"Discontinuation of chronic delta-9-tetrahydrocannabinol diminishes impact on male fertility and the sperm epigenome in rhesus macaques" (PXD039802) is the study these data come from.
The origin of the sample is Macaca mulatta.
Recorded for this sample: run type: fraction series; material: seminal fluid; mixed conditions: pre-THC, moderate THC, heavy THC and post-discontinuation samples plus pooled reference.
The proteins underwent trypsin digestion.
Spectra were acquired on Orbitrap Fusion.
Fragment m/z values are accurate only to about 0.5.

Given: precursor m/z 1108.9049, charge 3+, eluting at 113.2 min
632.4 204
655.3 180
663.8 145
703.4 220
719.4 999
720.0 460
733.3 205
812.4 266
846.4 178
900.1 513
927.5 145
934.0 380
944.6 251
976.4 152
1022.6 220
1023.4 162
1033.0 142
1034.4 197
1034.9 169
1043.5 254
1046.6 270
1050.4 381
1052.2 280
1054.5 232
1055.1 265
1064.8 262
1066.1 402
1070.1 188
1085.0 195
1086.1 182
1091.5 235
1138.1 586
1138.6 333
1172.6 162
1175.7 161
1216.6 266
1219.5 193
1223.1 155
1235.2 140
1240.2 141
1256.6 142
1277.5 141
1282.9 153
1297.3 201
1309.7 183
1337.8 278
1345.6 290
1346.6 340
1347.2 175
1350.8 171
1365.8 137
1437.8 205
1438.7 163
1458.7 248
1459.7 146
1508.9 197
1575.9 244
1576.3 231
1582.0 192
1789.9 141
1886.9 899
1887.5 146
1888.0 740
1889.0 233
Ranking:
1. [TMTpro]-IVDAVIQEHQ[Deamidated]PSMLLELGAYC[Carbamidomethyl]GYSAVR	65%
2. [TMTpro]-IVDAVIQEHQPSMLLELGAYC[Carbamidomethyl]GYSAVR at M+1	20%
Either deamidation, or the instrument picked a heavier isotope.
Observed mass: 3323.693 Da
Assigned peaks for the leading candidate:
* 632.4 = b3
* 703.4 = b4
* 720.0 = b10++
* 812.4 = y7
* 934.0 = b14++
* 1046.6 = y9
* 1055.1 = b16++
* 1172.6 = b8
* 1175.7 = b19++
* 1216.6 = y11
* 1309.7 = b9
* 1345.6 = y12
* 1347.2 = y24++
* 1365.8 = b22++
* 1458.7 = y13
* 1459.7 = y13 isotope
* 1575.9 = b26++
* 1789.9 = y16
* 1886.9 = y17